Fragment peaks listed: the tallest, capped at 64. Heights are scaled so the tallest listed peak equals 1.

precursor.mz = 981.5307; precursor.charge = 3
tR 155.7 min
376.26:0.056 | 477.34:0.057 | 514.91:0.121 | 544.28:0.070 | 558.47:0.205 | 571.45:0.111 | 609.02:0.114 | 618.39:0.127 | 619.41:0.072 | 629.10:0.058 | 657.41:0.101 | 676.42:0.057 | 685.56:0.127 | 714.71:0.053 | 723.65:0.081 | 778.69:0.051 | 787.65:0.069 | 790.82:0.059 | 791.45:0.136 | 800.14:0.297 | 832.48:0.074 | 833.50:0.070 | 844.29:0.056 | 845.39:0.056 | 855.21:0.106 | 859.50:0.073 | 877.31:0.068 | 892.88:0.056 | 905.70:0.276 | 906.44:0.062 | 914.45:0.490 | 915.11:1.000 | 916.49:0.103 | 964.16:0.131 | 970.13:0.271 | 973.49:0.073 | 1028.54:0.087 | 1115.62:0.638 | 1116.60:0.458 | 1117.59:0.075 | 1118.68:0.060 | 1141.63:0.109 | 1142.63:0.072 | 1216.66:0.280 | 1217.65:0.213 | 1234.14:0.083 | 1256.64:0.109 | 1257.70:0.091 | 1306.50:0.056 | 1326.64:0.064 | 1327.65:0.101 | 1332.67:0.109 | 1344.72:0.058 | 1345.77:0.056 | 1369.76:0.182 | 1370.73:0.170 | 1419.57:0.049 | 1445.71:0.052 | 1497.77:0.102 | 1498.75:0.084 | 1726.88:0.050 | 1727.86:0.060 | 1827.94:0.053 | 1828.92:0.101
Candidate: (+229.16)-VQEEAEILDIQTQTPLNDQATK(+229.16) (prob. 0.99)
PTMs: a TMT 6/10/11-plex tag on the N-terminus and a TMT 6/10/11-plex tag on K22
Theoretical neutral mass: 2941.5650 Da
Precursor mass error: +1.8 ppm
Share of listed intensity explained: 63%
Bonds covered: 12 of 21
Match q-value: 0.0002
From protein: A-kinase anchor protein 5 (AKAP5, P24588)
Fragment annotation: {"376.26": "y1", "477.34": "y2", "514.91": "b7²⁺", "558.47": "y8²⁺ or a3", "571.45": "b8²⁺", "609.02": "y9²⁺", "676.42": "y4", "685.56": "b10²⁺", "723.65": "y11²⁺", "787.65": "y12²⁺", "790.82": "b12-H2O²⁺", "791.45": "y5", "800.14": "b12²⁺", "855.21": "b13-H2O²⁺", "905.70": "b14-H2O²⁺", "914.45": "b14²⁺", "1028.54": "b7", "1115.62": "y8", "1116.60": "y8 isotope", "1141.63": "b8", "1142.63": "b8 isotope", "1216.66": "y9", "1217.65": "y9 isotope", "1256.64": "b9", "1257.70": "b9 isotope", "1326.64": "y10-H2O", "1327.65": "y10-NH3", "1344.72": "y10", "1345.77": "y10 isotope", "1369.76": "b10", "1370.73": "b10 isotope", "1445.71": "y11", "1497.77": "b11", "1498.75": "b11 isotope", "1726.88": "b13", "1727.86": "b13 isotope", "1827.94": "b14"}

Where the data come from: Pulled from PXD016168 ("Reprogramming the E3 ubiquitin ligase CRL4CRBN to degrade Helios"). The sample under study is from Homo sapiens. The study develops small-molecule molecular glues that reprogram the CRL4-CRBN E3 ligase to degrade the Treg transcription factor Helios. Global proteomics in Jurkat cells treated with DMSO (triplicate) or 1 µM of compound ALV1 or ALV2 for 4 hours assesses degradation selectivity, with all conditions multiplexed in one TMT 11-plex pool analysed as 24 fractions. Sample details: run type: fraction series; strain: Jurkat; material: cells; health: T-cell acute lymphoblastic leukemia cell line; time: 4 hours; tmt channels: vehicle (DMSO) x3, ALV1 1 µM, ALV2 1 µM; fraction: 1. Protease for the digest: trypsin. The measurements used Orbitrap Fusion Lumos as the mass spectrometer and CID for fragmentation. Low-resolution MS/MS; allow 0.5 m/z on fragment masses.